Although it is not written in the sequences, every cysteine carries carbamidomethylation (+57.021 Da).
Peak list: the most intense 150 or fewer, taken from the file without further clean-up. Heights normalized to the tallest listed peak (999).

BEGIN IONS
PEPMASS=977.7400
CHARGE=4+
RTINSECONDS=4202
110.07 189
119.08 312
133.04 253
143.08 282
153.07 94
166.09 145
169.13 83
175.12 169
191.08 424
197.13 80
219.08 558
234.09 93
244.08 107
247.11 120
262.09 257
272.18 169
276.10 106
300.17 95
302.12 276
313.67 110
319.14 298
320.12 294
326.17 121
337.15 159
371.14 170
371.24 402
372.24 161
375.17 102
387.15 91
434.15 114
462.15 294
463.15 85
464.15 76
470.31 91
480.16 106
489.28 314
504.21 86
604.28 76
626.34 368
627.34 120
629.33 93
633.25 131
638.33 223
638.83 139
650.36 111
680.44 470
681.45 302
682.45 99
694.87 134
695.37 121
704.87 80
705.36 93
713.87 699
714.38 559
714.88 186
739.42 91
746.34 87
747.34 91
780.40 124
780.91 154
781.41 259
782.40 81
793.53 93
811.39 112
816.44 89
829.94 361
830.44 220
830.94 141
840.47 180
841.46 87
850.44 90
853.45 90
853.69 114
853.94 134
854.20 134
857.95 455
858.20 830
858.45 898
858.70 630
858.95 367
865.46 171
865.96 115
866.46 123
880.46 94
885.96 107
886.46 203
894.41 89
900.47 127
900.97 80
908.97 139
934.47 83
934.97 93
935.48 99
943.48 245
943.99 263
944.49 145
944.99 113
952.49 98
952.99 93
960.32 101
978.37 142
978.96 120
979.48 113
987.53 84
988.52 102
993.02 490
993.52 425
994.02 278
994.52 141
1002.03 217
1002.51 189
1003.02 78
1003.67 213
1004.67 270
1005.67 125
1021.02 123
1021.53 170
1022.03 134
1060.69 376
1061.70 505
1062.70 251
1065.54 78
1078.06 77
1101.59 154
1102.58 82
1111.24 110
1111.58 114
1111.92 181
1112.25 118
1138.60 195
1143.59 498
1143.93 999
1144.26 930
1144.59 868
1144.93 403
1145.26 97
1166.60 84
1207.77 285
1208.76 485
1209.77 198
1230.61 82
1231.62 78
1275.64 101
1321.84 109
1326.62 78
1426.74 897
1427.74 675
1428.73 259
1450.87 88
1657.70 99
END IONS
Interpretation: SMTCPPTGLTEDILTHIGNVASSVPVENFTIHGGLSR (prob. 90%)
Calculated mass: 3906.9244 Da | Error: +1.7 ppm | Backbone bonds with an ion: 17 of 36 | From protein: 2-oxoglutarate dehydrogenase complex component E1 (OGDH, A0ABI7XWC9) | Residues the ladder does not order: S1-M2, P6-L9, T10-I17, G18-V20, S22-V24, P25-V26, G33-S36
What each peak is: 1143.93 (y33+++ 13C), 1144.26 (y33+++ 13C2), 1426.74 (y13), 1144.59 (y33+++ 13C3), 713.87 (y13++), 1427.74 (y13 13C), 714.38 (y13++ 13C), 219.08 (b2), 1143.59 (y33+++), 191.08 (a2), 626.34 (y6), 489.28 (y5), 320.12 (b3), 462.15 (b4-H2O), 302.12 (b3-H2O), 133.04 (immonium C(cam)), 886.46 (y17++ 13C), 110.07 (immonium H), 714.88 (y13++ 13C2), 1111.92 (y32+++ 13C2), 840.47 (y8), 175.12 (y1), 1101.59 (y10), 1021.02 (y20++), 326.17 (internal-PVE), 627.34 (y6 13C), 1112.25 (y32+++ 13C3), 1111.58 (y32+++ 13C), 313.67 (y6++), 1111.24 (y32+++), 885.96 (y17++), 480.16 (b4), 988.52 (y28+++), 705.36 (y13-NH3++), 739.42 (y7), 850.44 (y16++), 841.46 (y8 13C), 463.15 (b4-H2O 13C), 987.53 (y9), 1102.58 (y10 13C), 1230.61 (y11), 704.87 (y13-H2O++), 1231.62 (y11 13C)

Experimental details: Organism of origin: Felis catus. The digestion used trypsin. The peptide ions were fragmented by HCD; the mass spectrometer was Q Exactive.